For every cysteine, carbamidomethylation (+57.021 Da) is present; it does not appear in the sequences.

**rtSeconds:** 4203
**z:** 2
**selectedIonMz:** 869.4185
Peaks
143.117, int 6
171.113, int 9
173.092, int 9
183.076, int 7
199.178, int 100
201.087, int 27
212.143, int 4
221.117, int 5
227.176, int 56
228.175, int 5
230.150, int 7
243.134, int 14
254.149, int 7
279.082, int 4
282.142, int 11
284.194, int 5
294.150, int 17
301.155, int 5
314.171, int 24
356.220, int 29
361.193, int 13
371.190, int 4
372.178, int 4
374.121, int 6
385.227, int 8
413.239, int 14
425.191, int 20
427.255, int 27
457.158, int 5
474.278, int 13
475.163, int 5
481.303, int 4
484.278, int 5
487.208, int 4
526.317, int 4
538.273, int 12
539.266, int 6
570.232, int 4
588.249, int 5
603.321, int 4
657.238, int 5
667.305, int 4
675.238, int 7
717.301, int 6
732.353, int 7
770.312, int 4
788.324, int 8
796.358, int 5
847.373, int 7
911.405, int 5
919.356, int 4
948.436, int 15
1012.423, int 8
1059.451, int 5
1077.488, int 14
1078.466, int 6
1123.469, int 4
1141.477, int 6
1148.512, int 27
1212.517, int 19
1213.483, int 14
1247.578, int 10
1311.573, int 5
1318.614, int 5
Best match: LIEAVAETDEELMM(+15.99)K
Probability correct: 0.95
Mods: oxidation on M14
Chemical formula: C73H124N16O28S2
Mass error: +0.7 ppm
Intensity explained: 75%
Bond coverage: 11 of 14
From protein: Elongation factor G (fusA, Q04MH7)
Taxon: Streptococcus pneumoniae
Precursor neutral mass: 1736.822 Da
Order not fixed by the main ion series: T8-D9, M14-K15
Fragment ions:
m/z 143.117: int(AV-CO)
m/z 171.113: int(AV)
m/z 173.092: int(EA-CO)
m/z 183.076: int(EA-H2O)
m/z 199.178: a2
m/z 201.087: int(EA)
m/z 227.176: b2
m/z 230.150: y2-CH4SO
m/z 243.134: int(IE)
m/z 279.082: int(MM(+15.99))
m/z 294.150: y2
m/z 314.171: int(IEA)
m/z 356.220: b3
m/z 361.193: y3-CH4SO
m/z 371.190: int(EAVA)
m/z 372.178: int(EEL)
m/z 374.121: int(DEE)
m/z 413.239: int(IEAV)
m/z 425.191: y3
m/z 427.255: b4
m/z 474.278: y4-CH4SO
m/z 526.317: b5
m/z 538.273: y4
m/z 603.321: y5-CH4SO
m/z 667.305: y5
m/z 796.358: y6
m/z 948.436: y8-CH4SO
m/z 1012.423: y8
m/z 1123.469: y9-H2O
m/z 1141.477: y9
m/z 1148.512: y10-CH4SO
m/z 1212.517: y10
m/z 1247.578: y11-CH4SO
m/z 1311.573: y11
m/z 1318.614: y12-CH4SO

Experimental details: The study covers Streptococcus pneumoniae TIGR4 and Streptococcus pneumoniae D39. Cell lysates of Streptococcus pneumoniae strains TIGR4, a TIGR4 prp deletion mutant and D39 were fractionated by size-exclusion chromatography to identify an unknown protease. Protein bands from SDS-PAGE of the collected fractions were excised and identified by LC-MS/MS. Filtered lysates separated on Superdex 75 SEC; fractions 4-5 concentrated (10 kDa cutoff), run on 12% SDS-PAGE, Coomassie-stained bands excised and trypsin-digested; LC-MS/MS on Q Exactive HF. Recorded for this sample: strain: TIGR4; genotype: wild type; material: cell lysate; extract: size-exclusion fractions 4-5, >10 kDa, SDS-PAGE band. Proteolysis: trypsin. Data were collected on Q Exactive HF.